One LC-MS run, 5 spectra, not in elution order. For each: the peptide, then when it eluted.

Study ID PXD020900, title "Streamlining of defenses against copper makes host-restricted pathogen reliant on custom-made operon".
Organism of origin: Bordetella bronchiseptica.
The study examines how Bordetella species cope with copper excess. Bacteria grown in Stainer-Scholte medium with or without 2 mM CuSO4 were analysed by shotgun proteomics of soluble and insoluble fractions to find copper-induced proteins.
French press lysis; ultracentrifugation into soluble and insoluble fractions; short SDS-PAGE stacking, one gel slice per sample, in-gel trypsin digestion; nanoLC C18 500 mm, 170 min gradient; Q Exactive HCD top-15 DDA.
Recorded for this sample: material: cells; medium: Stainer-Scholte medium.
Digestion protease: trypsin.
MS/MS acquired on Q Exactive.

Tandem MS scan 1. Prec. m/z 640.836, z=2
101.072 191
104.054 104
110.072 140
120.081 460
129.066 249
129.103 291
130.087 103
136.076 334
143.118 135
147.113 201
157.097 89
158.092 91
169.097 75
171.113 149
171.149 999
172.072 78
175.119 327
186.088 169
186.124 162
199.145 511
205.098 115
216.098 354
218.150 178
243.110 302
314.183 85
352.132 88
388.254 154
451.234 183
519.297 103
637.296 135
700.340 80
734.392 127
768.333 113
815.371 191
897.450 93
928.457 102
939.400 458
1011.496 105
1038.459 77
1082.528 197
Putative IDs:
1) VVANYNTMGLAK	almost certain
Interpreted peaks:
m/z 104.054: immonium M
m/z 129.103: y1-H2O
m/z 130.087: y1-NH3
m/z 136.076: immonium Y
m/z 147.113: y1
m/z 171.149: a2
m/z 199.145: b2
m/z 218.150: y2
m/z 388.254: y4
m/z 519.297: y5
m/z 734.392: y7
m/z 897.450: y8
m/z 1011.496: y9
m/z 1082.528: y10
Elution time: 107.4 minutes

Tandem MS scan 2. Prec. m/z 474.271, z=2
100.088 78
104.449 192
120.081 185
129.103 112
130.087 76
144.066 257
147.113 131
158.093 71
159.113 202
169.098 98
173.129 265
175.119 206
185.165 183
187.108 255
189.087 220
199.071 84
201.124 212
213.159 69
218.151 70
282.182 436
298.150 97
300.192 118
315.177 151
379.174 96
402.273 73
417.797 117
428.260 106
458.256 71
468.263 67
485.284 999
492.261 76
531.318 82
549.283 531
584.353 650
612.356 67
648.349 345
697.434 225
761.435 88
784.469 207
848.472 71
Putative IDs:
1) VSIVGIGM(ox)R	almost certain
Interpreted peaks:
m/z 158.093: y1-NH3
m/z 159.113: a2
m/z 169.098: b2-H2O
m/z 175.119: y1
m/z 187.108: b2
m/z 282.182: b3-H2O
m/z 300.192: b3
m/z 315.177: y3-CH4SO
m/z 379.174: y3
m/z 428.260: y4-CH4SO
m/z 485.284: y5-CH4SO
m/z 492.261: y4
m/z 549.283: y5
m/z 584.353: y6-CH4SO
m/z 648.349: y6
m/z 697.434: y7-CH4SO
m/z 761.435: y7
m/z 784.469: y8-CH4SO
m/z 848.472: y8
Elution time: 108.4 minutes

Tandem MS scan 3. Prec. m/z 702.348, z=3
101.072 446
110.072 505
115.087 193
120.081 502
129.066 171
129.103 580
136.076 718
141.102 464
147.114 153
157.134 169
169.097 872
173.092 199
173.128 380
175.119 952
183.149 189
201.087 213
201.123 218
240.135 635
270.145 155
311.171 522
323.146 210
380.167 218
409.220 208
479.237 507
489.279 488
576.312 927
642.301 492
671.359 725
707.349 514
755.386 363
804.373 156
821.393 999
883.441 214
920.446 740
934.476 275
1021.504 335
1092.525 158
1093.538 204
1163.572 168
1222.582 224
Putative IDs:
1) NAHGVYLQGGSSLNMSGGSIR	almost certain
Interpreted peaks:
m/z 101.072: immonium Q
m/z 110.072: immonium H
m/z 136.076: immonium Y
m/z 173.128: internal SL-CO
m/z 175.119: y1
m/z 201.123: internal SL
m/z 323.146: b3
m/z 380.167: b4
m/z 479.237: b5
m/z 489.279: y5
m/z 576.312: y6
m/z 642.301: b6
m/z 707.349: y7
m/z 755.386: b7
m/z 804.373: y8-NH3
m/z 821.393: y8
m/z 883.441: b8
m/z 934.476: y9
m/z 1021.504: y10
m/z 1222.582: y13
Elution time: 120.7 minutes

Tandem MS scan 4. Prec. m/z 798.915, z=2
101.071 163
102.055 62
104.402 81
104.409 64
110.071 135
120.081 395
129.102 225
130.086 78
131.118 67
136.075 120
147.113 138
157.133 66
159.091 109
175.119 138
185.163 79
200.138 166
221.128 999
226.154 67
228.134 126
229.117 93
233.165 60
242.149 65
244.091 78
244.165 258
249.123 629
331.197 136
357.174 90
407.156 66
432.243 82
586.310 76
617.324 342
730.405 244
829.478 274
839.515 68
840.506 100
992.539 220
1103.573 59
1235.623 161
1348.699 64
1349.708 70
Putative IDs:
1) TFLDQYVIGQTSPK	almost certain
Interpreted peaks:
m/z 101.071: immonium Q
m/z 120.081: immonium F
m/z 129.102: y1-H2O
m/z 130.086: y1-NH3
m/z 136.075: immonium Y
m/z 147.113: y1
m/z 221.128: a2
m/z 226.154: y2-H2O
m/z 229.117: internal LD
m/z 244.091: internal DQ
m/z 244.165: y2
m/z 249.123: b2
m/z 331.197: y3
m/z 357.174: internal LDQ
m/z 407.156: internal DQY
m/z 432.243: y4
m/z 617.324: y6
m/z 730.405: y7
m/z 829.478: y8
m/z 992.539: y9
m/z 1103.573: y10-NH3
m/z 1235.623: y11
m/z 1348.699: y12
m/z 1349.708: y12 iso1
Elution time: 184.0 minutes

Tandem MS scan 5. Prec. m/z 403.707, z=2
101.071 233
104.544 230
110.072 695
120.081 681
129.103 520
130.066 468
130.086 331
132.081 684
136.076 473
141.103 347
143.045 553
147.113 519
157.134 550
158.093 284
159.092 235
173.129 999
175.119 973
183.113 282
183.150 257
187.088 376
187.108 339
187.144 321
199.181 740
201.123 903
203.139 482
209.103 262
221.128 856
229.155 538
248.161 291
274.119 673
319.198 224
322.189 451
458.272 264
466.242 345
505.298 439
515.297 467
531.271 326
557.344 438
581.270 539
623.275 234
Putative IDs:
1) DWSVATK	almost certain
Interpreted peaks:
m/z 129.103: y1-H2O
m/z 130.086: y1-NH3
m/z 147.113: y1
m/z 159.092: immonium W
m/z 201.123: y4-NH3++
m/z 248.161: y2
m/z 274.119: a2
m/z 319.198: y3
m/z 505.298: y5
Elution time: 76.5 minutes